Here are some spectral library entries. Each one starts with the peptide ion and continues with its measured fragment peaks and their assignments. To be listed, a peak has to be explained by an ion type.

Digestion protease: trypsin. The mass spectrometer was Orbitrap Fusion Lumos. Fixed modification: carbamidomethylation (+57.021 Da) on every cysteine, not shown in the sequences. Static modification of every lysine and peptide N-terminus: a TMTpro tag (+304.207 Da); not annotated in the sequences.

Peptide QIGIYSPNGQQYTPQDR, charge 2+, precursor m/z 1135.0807
175.118 / 26 <y1>
226.118 / 4 <PQ internal>
305.214 / 12 <cleaved tag>
397.183 / 4 <PNGQ internal>
405.278 / 16 <a1>
433.272 / 100 <b1>
498.230 / 17 <y4-NH3>
515.256 / 44 <y4>
518.362 / 15 <a2>
546.355 / 44 <b2>
599.276 / 5 <y5-NH3>
603.377 / 47 <b3>
616.304 / 15 <y5>
688.468 / 17 <a4>
716.461 / 45 <b4>
779.368 / 13 <y6>
851.530 / 7 <a5>
879.524 / 42 <b5>
907.426 / 10 <y7>
938.563 / 4 <a6>
948.544 / 6 <b6-H2O>
966.555 / 29 <b6>
1035.485 / 4 <y8>
1092.503 / 9 <y9>
1126.071 / 7 <prec-H2O++>
1126.566 / 25 <prec-NH3++>
1177.649 / 5 <b8>
1206.547 / 5 <y10>
1286.580 / 5 <y11-NH3>
1303.597 / 47 <y11>
1362.735 / 6 <b10>
1373.602 / 4 <y12-NH3>
1390.630 / 36 <y12>
1490.787 / 5 <b11>
1553.694 / 38 <y13>
1666.771 / 12 <y14>
1706.769 / 3 <y15-NH3>
1723.802 / 44 <y15>
1754.897 / 6 <b13>
1819.853 / 3 <y16-NH3>
1836.885 / 31 <y16>
2095.022 / 7 <b16>
Estimated confidence: high, 99%